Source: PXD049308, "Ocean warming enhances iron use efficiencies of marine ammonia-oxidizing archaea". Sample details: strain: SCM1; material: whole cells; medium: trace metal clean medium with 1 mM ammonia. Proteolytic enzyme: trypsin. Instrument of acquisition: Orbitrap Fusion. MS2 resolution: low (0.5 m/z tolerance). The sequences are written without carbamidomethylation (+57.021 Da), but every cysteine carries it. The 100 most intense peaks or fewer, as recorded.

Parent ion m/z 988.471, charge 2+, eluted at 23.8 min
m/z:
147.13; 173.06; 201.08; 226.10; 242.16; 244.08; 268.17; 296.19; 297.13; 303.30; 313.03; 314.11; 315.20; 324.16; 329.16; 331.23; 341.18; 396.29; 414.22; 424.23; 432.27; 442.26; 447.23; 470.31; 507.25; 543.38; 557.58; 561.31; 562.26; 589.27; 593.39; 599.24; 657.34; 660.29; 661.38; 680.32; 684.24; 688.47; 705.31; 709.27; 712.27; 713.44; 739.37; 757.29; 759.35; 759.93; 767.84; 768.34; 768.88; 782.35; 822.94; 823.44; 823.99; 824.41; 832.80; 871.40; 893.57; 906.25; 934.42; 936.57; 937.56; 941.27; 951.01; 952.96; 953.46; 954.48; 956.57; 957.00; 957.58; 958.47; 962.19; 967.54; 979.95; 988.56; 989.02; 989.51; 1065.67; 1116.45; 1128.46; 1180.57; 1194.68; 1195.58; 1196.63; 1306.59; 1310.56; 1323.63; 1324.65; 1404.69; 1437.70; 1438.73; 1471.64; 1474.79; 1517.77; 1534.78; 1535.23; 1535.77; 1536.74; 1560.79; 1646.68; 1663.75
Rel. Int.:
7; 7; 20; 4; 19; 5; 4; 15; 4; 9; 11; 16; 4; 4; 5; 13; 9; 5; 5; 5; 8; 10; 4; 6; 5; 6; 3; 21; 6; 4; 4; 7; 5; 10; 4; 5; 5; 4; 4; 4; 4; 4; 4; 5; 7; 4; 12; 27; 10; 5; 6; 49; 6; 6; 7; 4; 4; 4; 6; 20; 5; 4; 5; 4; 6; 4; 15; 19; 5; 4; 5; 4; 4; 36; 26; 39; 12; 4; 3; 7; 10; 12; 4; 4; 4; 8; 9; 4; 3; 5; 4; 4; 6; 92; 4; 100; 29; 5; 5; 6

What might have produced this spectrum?
EALQPNEEELYVEEQR, 99%

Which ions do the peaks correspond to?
[(303.30, "y2 +QR"), (432.27, "y3 +E"), (561.31, "y4 +E"), (660.29, "y5 +V"), (823.44, "y6 +Y"), (936.57, "y7 +L"), (1065.67, "y8 +E"), (1194.68, "y9 +E"), (1323.63, "y10 +E"), (1437.70, "y11 +N"), (1534.78, "y12 +P"), (768.34, "y12++"), (201.08, "b2 +EA"), (314.11, "b3 +L"), (442.26, "b4 +Q"), (782.35, "b7 +PNE"), (543.38, "y4-H2O"), (1306.59, "y10-NH3"), (1517.77, "y12-NH3"), (296.19, "b3-H2O"), (424.23, "b4-H2O"), (893.57, "b8-H2O"), (173.06, "a2"), (562.26, "y4 M+1"), (661.38, "y5 M+1"), (937.56, "y7 M+1"), (1324.65, "y10 M+1")]

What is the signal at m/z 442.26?
m/z 442.26 is due to b4, that is, the first 4 residues (EALQ), charge 1+.

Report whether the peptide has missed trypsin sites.
It has none.

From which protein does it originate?
Carboxypeptidase regulatory-like domain-containing protein (Nmar_0723, A9A4D0), residues 176 to 191.

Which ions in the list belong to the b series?
b2, b3, b4 and b7.